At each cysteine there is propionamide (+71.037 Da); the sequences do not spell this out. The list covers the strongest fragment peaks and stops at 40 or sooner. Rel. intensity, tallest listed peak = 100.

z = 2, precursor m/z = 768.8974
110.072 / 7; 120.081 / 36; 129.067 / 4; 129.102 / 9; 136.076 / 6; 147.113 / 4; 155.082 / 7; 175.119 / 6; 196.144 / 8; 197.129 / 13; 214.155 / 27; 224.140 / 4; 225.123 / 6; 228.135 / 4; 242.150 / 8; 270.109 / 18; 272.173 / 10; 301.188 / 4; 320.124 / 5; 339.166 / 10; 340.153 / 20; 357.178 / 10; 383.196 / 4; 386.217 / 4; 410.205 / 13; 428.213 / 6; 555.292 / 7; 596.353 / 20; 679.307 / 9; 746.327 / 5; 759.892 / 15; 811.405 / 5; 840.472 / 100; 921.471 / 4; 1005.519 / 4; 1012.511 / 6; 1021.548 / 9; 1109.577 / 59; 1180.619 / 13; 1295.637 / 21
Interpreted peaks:
* 175.119 = y_1
* 272.173 = y_2
* 386.217 = y_3
* 596.353 = y_5
* 840.472 = y_7
* 1012.511 = y_9
* 1109.577 = y_10
* 555.292 = y_10²⁺
* 1180.619 = y_11
* 1295.637 = y_12
* 242.150 = b_2
* 357.178 = b_3
* 428.213 = b_4
* 224.140 = b_2-H2O
* 225.123 = b_2-NH3
* 339.166 = b_3-H2O
* 340.153 = b_3-NH3
* 410.205 = b_4-H2O
* 679.307 = b_7-H2O
* 214.155 = a_2
* 759.892 = parent-H2O²⁺
* 155.082 = PG internal
* 228.135 = LN internal
* 270.109 = PGD internal
* 120.081 = imm(F)
Likeliest peptide: QIDAPGDPFPLNPR, 99%
Modified residues: none
Calculated monoisotopic mass: 1535.7732 Da
Intensity explained: 83%
Bond coverage: 9 of 13
Taxon: Homo sapiens
Measured neutral mass: 1535.780 Da

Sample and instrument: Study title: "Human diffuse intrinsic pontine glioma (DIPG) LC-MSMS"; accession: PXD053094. Organism of origin: Homo sapiens. The sample: material: anti-Flag immunoprecipitate from whole-cell lysate; extract: Flag affinity pull-down, SDS-PAGE gel bands. The protein sample was treated with trypsin for digestion. Instrument = Q Exactive HF; fragmentation = HCD.